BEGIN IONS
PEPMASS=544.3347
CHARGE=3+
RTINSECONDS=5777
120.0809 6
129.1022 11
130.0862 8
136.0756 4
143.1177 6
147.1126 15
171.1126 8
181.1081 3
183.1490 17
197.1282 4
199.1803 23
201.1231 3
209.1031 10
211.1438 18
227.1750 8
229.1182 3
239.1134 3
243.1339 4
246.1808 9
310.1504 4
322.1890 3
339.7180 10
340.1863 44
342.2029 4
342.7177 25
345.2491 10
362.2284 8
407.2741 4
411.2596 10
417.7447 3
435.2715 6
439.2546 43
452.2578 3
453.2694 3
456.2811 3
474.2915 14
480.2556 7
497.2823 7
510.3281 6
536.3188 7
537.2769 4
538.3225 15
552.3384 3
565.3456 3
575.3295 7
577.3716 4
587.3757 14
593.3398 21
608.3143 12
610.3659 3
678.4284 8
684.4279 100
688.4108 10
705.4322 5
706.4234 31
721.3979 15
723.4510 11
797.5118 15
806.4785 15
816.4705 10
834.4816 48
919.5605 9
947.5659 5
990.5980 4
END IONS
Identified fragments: y1 +K at 147.11 | y2 +V at 246.18 | y3 +V at 345.25 | y4 +E at 474.29 | y5 +L at 587.38 | y6 +P at 684.43 | y6^2 at 342.72 | y7 +L at 797.51 | b2 +LL at 227.18 | b4 +AH at 435.27 | b5 +T at 536.32 | b6 +G at 593.34 | b7 +L at 706.42 | b8 +Q at 834.48 | b8^2 at 417.74 | b9 +L at 947.57 | y1-18 at 129.10 | y1-17 at 130.09 | y4-18 at 456.28 | b6-18 at 575.33 | b7-18 at 688.41 | b8-18 at 816.47 | a2 at 199.18 | a4 at 407.27 | a6 at 565.35 | a7 at 678.43 | int GL-28 at 143.12 | int GL at 171.11 | int AH-28 at 181.11 | int LP-28 at 183.15 | int EV-28 at 201.12 | int AH at 209.10 | int LP at 211.14 | int EV at 229.12 | int HT at 239.11 | int LE at 243.13 | int AHT at 310.15 | int LAH at 322.19 | int PLE at 340.19 | int LEV at 342.20 | int PLEV at 439.25 | int LPLE at 453.27 | int PLEVV at 538.32
Sequences that fit: {"LLAHTGLQLPLEVVK": 0.99}
Modified residues: none
Molecular formula: C76H131N19O20
Calculated monoisotopic mass: 1629.9818 Da
Backbone bonds with an ion: 12 of 14
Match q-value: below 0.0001
Source protein: Peroxisomal sarcosine oxidase (pipox, A0A8C4E2U3)
Residues: 208-222
Observed mass: 1629.982 Da

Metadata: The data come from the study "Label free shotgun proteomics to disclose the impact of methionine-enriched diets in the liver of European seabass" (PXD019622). Sample source (organism): Dicentrarchus labrax. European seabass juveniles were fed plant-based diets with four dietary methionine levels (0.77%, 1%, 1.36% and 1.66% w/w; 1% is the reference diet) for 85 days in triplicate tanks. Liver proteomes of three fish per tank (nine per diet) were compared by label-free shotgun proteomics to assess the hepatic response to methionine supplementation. Conditions of this sample: material: liver; time: 85 days of feeding. The enzyme used for digestion was trypsin. Measurements were performed with Q Exactive as the instrument.